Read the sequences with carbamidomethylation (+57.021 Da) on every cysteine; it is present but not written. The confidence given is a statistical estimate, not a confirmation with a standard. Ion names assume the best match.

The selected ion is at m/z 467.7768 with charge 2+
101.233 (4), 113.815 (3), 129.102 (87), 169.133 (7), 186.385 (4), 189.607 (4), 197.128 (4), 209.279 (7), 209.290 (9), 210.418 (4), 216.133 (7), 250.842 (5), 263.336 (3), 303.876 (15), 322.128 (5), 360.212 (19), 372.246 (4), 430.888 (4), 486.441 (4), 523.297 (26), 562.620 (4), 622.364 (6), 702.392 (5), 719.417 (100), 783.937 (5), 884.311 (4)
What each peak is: {"y4+": 523.297, "y5+ +V": 622.364, "y6+ +P": 719.417, "y6++": 360.212, "b2+ +SK": 216.133, "y6-NH3+": 702.392, "internal PV-CO": 169.133, "internal PV": 197.128}
Peptide matches:
1. SKPVYGKR: 90%
Mods: none
Theoretical neutral mass: 933.5396 Da
Mass error: -0.6 ppm
Matched intensity: 50%
Bond coverage: 3 of 7
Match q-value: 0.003
Neutral mass: 933.539 Da
Order not shown by the fragments: S1-K2, Y5-R8

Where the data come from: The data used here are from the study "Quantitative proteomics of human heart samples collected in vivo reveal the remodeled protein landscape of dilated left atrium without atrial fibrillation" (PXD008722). The sample was taken from Homo sapiens. Conditions of this sample: material: right atrium biopsy; clinical group: mitral valve regurgitation; fraction: 12. The proteins had been digested by trypsin. The instrument in this experiment was Q Exactive; ions were fragmented by HCD.